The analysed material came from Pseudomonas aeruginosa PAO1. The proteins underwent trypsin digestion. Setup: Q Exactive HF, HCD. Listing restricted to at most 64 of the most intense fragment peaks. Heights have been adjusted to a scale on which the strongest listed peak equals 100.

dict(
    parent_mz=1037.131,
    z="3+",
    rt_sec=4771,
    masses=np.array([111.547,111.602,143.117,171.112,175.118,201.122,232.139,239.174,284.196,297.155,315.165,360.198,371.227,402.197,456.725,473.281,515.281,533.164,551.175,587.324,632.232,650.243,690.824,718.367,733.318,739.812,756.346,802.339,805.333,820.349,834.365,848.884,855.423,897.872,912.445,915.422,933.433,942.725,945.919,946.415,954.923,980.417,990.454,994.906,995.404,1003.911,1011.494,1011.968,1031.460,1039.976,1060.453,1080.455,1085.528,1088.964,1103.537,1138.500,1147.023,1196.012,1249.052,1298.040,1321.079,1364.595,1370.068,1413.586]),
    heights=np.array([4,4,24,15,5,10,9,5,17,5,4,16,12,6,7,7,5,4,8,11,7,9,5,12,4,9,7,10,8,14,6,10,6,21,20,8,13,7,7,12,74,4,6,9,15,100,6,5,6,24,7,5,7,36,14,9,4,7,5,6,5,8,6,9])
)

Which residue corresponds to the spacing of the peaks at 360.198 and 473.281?
Between the peaks lies a gap of 113.083, matching leucine or isoleucine (L/I), for which the residue mass is 113.084.

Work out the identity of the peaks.
1003.91 = y19++ | 954.92 = y19-H3PO4++ | 1088.96 = y21++ | 143.12 = a2 | 1039.98 = y21-H3PO4++ | 897.87 = y17++ | 912.45 = y9 | 284.20 = b3 | 360.20 = y4 | 995.40 = y19-NH3++ | 171.11 = b2 | 1103.54 = b12 | 933.43 = b10 | 718.37 = y7 | 371.23 = b4 | 587.32 = y6 | 848.88 = y17-H3PO4++ | 201.12 = internal IS | 232.14 = y2 | 994.91 = y19-H2O++ | 1413.59 = y28++ | 739.81 = y14++ | 1138.50 = y22++ | 1364.60 = y28-H3PO4++ | 805.33 = y15++ | 915.42 = b10-H2O | 1060.45 = y20++ | 942.73 = y28+++ | 456.73 = y9++ | 1085.53 = b12-H2O | 473.28 = y5 | 756.35 = y15-H3PO4++ | 1196.01 = y23++ | 990.45 = b11 | 834.37 = b9 | 1370.07 = y27++ | 855.42 = y8 | 1298.04 = y25++ | 1321.08 = y27-H3PO4++ | 1080.46 = y21-NH3++ | 175.12 = y1 | 1249.05 = y25-H3PO4++ | 515.28 = b6 | 690.82 = y14-H3PO4++ | 980.42 = y29+++ | 1147.02 = y23-H3PO4++

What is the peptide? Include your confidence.
GLISGSGM(+15.99)DVGLPDGQMGNS(+79.97)EVGHMNLGAGR [almost certain, 99%]